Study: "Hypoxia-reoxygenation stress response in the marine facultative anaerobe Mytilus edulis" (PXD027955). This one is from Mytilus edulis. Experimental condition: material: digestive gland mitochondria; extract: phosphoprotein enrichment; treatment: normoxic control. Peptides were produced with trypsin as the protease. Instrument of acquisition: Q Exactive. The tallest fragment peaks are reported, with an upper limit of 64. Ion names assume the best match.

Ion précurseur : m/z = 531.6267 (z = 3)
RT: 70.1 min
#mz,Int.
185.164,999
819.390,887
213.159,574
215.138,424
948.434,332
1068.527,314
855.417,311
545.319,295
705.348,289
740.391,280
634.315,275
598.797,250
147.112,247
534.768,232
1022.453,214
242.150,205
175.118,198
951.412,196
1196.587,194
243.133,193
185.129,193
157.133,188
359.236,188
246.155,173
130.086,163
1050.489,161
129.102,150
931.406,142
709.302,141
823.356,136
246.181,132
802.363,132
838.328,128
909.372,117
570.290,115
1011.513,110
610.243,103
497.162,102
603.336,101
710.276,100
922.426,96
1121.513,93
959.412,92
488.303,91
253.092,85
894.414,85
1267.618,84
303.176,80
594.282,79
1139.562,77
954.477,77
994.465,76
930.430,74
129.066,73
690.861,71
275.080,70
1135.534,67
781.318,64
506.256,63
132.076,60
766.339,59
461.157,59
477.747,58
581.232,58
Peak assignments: 147.112 y1; 246.181 y2; 488.303 y4; 603.336 y5; 740.391 y6; 855.417 y7; 954.477 y8; 477.747 y8²⁺; 1011.513 y9; 506.256 y9²⁺; 1068.527 y10; 534.768 y10²⁺; 1139.562 y11; 570.290 y11²⁺; 1196.587 y12; 598.797 y12²⁺; 1267.618 y13; 634.315 y13²⁺; 690.861 y14²⁺; 213.159 b2; 129.102 y1-H2O; 130.086 y1-NH3; 185.164 a2; 129.066 int AG; 157.133 int LA-CO; 185.129 int LA; 215.138 int EL-CO; 242.150 int LAG; 243.133 int EL; 253.092 int DH; 497.162 int DHDE
Assignment: IVLAGAGGVDHDELVK (almost certain)
PTMs: none
Chemical formula: C70H117N19O23
Measured neutral mass: 1591.858 Da
Order taken from the database: I1-V2, E13-L14